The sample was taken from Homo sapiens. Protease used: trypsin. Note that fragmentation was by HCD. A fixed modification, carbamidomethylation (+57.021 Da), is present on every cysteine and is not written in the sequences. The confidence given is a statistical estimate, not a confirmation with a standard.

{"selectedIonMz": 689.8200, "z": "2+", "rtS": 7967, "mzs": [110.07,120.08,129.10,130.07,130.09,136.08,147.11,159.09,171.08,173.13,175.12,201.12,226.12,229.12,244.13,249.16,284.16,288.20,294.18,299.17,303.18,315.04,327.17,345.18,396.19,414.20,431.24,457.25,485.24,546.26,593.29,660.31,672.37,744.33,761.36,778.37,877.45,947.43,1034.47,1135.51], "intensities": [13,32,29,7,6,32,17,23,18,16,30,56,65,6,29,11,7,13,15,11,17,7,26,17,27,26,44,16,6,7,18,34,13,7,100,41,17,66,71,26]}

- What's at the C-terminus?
  Arginine, i.e. R.

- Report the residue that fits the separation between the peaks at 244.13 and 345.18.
  A residue mass of 101.05, that of threonine (T), matches the observed gap of 101.05.

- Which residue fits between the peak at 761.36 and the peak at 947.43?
  The match is tryptophan (W): gap 186.07, residue mass 186.08.

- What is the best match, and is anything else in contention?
  [Carbamyl]-SLTSWTNDQGAR
Conf.: firm
Other candidates: none

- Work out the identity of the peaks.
  W immonium: 159.09
y1: 175.12
b2-H2O: 226.12
b2: 244.13
y3: 303.18
b3-H2O: 327.17
b3: 345.18
b4-H2O: 414.20
y4: 431.24
y5: 546.26
y6: 660.31
y7-NH3: 744.33
y7: 761.36
y8: 947.43
y9: 1034.47
y10: 1135.51

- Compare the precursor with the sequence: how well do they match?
  The calculated m/z is 689.8209, so the error is -1.3 ppm.

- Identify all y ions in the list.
  y1, y3, y4, y5, y6, y7, y8, y9 and y10.

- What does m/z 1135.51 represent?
  The peak at m/z 1135.51 comes from y10, that is, the last 10 residues (TSWTNDQGAR), charge 1+.